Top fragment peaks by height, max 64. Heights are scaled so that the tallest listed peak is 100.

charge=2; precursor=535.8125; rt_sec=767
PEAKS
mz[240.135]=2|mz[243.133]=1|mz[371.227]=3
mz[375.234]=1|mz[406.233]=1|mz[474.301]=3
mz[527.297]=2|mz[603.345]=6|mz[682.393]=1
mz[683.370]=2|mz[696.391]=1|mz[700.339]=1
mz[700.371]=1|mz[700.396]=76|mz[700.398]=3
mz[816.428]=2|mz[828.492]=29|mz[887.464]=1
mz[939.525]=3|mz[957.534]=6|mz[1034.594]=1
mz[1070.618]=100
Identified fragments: y3 (375.234), y4 (474.301), y5 (603.345), y6 (700.398), y7 (828.492), y8 (957.534), b2 (243.133), b3 (371.227), b6 (696.391), y6-18 (682.393), y6-17 (683.370), y7-17^2 (406.233), y8-18 (939.525), precursor-17^2 (527.297), precursor (1070.618)
Suggested sequence: LEKPEVISR
Certainty: 99%
PTMs: none | Formula: C47H83N13O15 | Calculated monoisotopic mass: 1069.6132 Da | Error: -2.5 ppm | Bonds covered: 6 of 8 | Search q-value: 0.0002 | Protein match: Flotillin-like protein FloA (floA, B2UQ16) | Position in protein: 215-223 | Observed mass: 1069.610 Da | Residues the ladder does not order: I7-R9

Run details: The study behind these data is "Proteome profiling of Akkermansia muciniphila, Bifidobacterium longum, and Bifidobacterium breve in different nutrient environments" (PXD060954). Material from Akkermansia muciniphila ATCC BAA-835 was analysed. Enzymatic digestion was performed using trypsin. Tandem mass spectra were obtained on timsTOF Pro.